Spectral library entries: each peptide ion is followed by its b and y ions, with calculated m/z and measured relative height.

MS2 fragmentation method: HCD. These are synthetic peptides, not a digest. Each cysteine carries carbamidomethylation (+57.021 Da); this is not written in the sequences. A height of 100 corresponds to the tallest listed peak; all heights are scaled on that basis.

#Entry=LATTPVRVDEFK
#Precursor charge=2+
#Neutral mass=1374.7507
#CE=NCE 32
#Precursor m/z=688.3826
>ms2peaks
    147.113=32 (y1)
    185.128=39 (b2)
    286.176=15 (b3)
    294.181=52 (y2)
    387.224=4 (b4)
    423.224=12 (y3)
    495.274=27 (y8(2+))
    538.251=4 (y4)
    545.798=14 (y9(2+))
    596.322=35 (y10(2+))
    631.841=27 (y11(2+))
    637.319=3 (y5)
    739.446=3 (b7)
    793.420=4 (y6)
    892.489=3 (y7)
    953.541=31 (b9)
    989.541=100 (y8)
    1082.584=55 (b10)
    1090.589=20 (y9)
    1191.637=37 (y10)
    1229.652=21 (b11)
    1262.674=12 (y11)
$$$$

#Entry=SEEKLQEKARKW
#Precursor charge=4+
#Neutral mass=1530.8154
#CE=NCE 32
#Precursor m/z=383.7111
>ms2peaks
    205.097=12 (y1)
    217.082=28 (b2)
    280.669=5 (y4(2+))
    333.192=7 (y2)
    344.716=19 (y5(2+))
    396.240=16 (y9(3+))
    409.238=14 (y6(2+))
    439.254=10 (y10(3+))
    443.249=2 (b11(3+))
    473.267=22 (y7(2+))
    482.268=25 (y11(3+))
    489.293=11 (y3)
    529.809=100 (y8(2+))
    560.330=82 (y4)
    593.856=36 (y9(2+))
    658.378=8 (y10(2+))
    688.425=35 (y5)
    817.468=35 (y6)
    945.526=7 (y7)
    1058.611=5 (y8)
$$$$

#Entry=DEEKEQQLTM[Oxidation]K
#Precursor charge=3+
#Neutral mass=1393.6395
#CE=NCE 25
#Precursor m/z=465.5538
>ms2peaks
    147.113=5 (y1)
    245.077=42 (b2)
    254.644=3 (y4(2+))
    294.148=7 (y2)
    318.673=2 (y5(2+))
    374.119=3 (b3)
    380.161=5 (b6(2+))
    395.196=35 (y3)
    444.191=5 (b7(2+))
    500.733=1 (b8(2+))
    508.280=31 (y4)
    511.271=24 (y8(2+))
    575.792=100 (y9(2+))
    631.257=3 (b5)
    636.339=10 (y5)
    640.314=6 (y10(2+))
    759.316=8 (b6)
    764.397=3 (y6)
    887.374=6 (b7)
    893.440=5 (y7)
$$$$

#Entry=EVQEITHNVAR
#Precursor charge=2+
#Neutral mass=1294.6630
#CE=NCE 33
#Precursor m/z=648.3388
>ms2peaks
    175.119=17 (y1)
    229.118=9 (b2)
    246.156=11 (y2)
    298.667=6 (y5(2+))
    345.224=8 (y3)
    349.191=8 (y6(2+))
    357.177=19 (b3)
    405.733=6 (y7(2+))
    459.267=27 (y4)
    470.254=8 (y8(2+))
    486.219=19 (b4)
    525.764=65 (b9(2+))
    534.283=25 (y9(2+))
    583.817=11 (y10(2+))
    596.326=44 (y5)
    599.304=3 (b5)
    697.374=100 (y6)
    700.351=2 (b6)
    810.458=47 (y7)
    837.410=1 (b7)
    939.501=47 (y8)
    951.453=2 (b8)
    1050.521=10 (b9)
    1067.559=28 (y9)
    1121.559=2 (b10)
$$$$